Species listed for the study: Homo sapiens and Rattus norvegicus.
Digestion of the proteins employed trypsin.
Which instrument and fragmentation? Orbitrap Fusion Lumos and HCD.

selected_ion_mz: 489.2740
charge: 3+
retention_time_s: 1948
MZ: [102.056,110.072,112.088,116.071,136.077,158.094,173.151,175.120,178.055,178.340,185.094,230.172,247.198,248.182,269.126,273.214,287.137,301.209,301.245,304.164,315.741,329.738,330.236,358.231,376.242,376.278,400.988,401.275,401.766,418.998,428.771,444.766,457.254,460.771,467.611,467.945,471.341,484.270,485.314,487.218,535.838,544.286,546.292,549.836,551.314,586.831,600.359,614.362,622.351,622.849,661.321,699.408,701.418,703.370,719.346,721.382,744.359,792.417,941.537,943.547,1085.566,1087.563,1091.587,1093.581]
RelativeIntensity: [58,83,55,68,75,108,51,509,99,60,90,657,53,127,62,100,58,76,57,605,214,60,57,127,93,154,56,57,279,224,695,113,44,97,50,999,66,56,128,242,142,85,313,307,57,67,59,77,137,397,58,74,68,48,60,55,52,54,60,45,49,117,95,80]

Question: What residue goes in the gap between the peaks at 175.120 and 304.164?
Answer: The residue mass of glutamate (E) is 129.043, which matches the gap of 129.044.

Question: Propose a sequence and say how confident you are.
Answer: (tmt)-AK(tmt)M(ox)DLEER, 99%

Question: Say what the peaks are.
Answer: 102.056 is imm. E | 112.088 is imm. R-NH3 | 158.094 is y1-NH3 | 175.120 is y1 | 230.172 is whole tag | 273.214 is a1 | 287.137 is y2-NH3 | 301.209 is b1 | 304.164 is y2 | 329.738 is b2++ | 460.771 is b4++ | 467.945 is prec-CH4SO+++ | 546.292 is y4 | 661.321 is y5 | 744.359 is y6-CH4SO

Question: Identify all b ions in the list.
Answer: b1, b2 and b4.